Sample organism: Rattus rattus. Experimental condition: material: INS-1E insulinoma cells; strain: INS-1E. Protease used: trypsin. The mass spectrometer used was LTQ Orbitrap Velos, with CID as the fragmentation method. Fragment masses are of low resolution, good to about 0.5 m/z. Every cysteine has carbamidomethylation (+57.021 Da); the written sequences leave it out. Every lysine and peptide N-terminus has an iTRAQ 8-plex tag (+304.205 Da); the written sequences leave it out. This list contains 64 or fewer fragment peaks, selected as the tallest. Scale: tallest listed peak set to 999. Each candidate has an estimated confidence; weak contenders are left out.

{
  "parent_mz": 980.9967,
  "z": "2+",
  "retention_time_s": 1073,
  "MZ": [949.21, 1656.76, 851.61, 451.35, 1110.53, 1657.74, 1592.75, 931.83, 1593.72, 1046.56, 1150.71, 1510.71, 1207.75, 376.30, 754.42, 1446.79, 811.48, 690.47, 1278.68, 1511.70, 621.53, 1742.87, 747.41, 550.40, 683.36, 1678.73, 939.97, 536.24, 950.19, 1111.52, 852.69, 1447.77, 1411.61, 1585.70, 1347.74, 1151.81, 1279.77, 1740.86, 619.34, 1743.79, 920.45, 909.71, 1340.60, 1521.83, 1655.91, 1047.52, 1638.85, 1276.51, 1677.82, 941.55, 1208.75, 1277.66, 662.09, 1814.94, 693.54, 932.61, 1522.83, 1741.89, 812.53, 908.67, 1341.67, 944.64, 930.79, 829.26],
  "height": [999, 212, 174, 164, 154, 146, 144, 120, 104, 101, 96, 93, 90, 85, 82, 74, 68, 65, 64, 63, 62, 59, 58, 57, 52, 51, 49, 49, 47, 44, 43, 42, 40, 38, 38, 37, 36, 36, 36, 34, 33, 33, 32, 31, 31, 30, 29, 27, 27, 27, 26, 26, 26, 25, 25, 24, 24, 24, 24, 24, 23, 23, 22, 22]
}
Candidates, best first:
  ACM[+15.9949]AGPSDTEAVK - high, 99%
PTMs: oxidation on M3; Share of listed intensity explained: 37%; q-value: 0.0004; Source protein: Kinectin 1 (Ktn1, A0A8I6A4W2); Order taken from the database: P6-D8, T9-E10
Interpreted peaks: b1+ (376.30), y1+ (451.35), b2+ (536.24), y2+ (550.40), y3+ (621.53), b3+ (683.36), b4+ (754.42), b5+ (811.48), b5+ isotope (812.53), y5+ (851.61), y5+ isotope (852.69), b8+ (1110.53), b8+ isotope (1111.52), y8+ (1150.71), y8+ isotope (1151.81), y9+ (1207.75), y9+ isotope (1208.75), y10+ (1278.68), y10+ isotope (1279.77), b10+ (1340.60), b10+ isotope (1341.67), b11+ (1411.61), b12+ (1510.71), b12+ isotope (1511.70), y12+ (1585.70)